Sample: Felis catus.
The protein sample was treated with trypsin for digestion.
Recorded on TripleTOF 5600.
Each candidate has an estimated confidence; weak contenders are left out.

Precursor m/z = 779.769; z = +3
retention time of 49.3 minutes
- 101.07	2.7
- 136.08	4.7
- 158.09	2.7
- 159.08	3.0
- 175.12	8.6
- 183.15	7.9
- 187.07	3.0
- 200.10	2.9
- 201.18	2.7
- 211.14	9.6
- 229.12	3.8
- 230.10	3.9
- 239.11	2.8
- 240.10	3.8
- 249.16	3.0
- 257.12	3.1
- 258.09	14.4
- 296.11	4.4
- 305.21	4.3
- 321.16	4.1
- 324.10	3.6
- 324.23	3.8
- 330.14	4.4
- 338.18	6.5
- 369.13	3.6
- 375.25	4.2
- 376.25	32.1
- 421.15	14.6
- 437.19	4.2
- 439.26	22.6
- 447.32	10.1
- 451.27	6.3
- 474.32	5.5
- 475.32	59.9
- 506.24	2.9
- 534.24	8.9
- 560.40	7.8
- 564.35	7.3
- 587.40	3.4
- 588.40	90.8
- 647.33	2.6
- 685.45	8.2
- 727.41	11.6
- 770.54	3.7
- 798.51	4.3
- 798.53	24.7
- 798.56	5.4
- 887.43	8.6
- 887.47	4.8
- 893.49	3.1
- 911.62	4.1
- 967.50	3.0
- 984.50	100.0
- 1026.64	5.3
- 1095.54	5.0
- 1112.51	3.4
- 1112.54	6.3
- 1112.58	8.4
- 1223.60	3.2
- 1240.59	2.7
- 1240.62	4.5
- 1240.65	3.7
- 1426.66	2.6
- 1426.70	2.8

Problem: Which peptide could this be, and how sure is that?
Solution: [iTRAQ8plex]-AVLPLLDAQQPC[Carbamidomethyl]YLLYR (0.99)

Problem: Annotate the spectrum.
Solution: 175.12 y_1, 338.18 y_2, 451.27 y_3, 564.35 y_4, 727.41 y_5, 887.43 y_6, 984.50 y_7, 1112.54 y_8, 1240.62 y_9, 1426.66 y_11, 376.25 b_1, 475.32 b_2, 588.40 b_3, 685.45 b_4, 798.53 b_5, 911.62 b_6, 1026.64 b_7, 158.09 y_1-NH3, 321.16 y_2-NH3, 1095.54 y_8-NH3, 1223.60 y_9-NH3, 447.32 a_2, 560.40 a_3, 770.54 a_5, 159.08 int. DA-CO, 183.15 int. LP-CO, 187.07 int. DA, 200.10 int. AQ, 211.14 int. LP, 229.12 int. LD, 230.10 int. PC[Carbamidomethyl]-CO, 257.12 int. QQ, 258.09 int. PC[Carbamidomethyl], 296.11 int. C[Carbamidomethyl]Y-CO, 324.10 int. C[Carbamidomethyl]Y, 324.23 int. LPL, 421.15 int. PC[Carbamidomethyl]Y, 437.19 int. C[Carbamidomethyl]YL, 439.26 int. PLLD, 534.24 int. PC[Carbamidomethyl]YL, 101.07 Q immonium, 136.08 Y immonium, 305.21 tag ion

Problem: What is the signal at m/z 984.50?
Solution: The peak at m/z 984.50 is y_7: the last 7 residues (PCYLLYR), charge 1+.